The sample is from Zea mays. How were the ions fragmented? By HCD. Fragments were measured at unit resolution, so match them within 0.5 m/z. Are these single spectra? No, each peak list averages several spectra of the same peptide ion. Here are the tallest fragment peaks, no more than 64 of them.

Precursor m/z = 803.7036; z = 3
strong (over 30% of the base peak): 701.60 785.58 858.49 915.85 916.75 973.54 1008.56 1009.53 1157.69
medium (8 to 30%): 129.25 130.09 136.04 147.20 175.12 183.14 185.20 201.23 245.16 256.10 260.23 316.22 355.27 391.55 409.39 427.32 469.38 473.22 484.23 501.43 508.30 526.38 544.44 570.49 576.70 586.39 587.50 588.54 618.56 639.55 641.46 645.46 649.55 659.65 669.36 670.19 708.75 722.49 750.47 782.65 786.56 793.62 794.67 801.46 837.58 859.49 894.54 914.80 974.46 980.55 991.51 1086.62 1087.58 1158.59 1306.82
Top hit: RTTEVYSGNPM(ox)AIDGC(cam)ATFFR, 99%
Mods: oxidation on M11 and carbamidomethylation on C16 | Elemental formula: C103H157N29O34S2 | Theoretical neutral mass: 2408.0889 Da
Annotated peaks:
  175.12 y1
  469.38 y3
  570.49 y4
  641.46 y5
  801.46 y6
  858.49 y7
  973.54 y8
  1086.62 y9
  1157.69 y10
  701.60 y12(2+)
  750.47 b6
  837.58 b7
  894.54 b8
  1008.56 b9
  991.51 b9-NH3
  129.25 a1
  722.49 a6
  980.55 a9
  136.04 imm(Y)
  859.49 y7+i
  974.46 y8+i
  1009.53 b9+i
  1087.58 y9+i
  1158.59 y10+i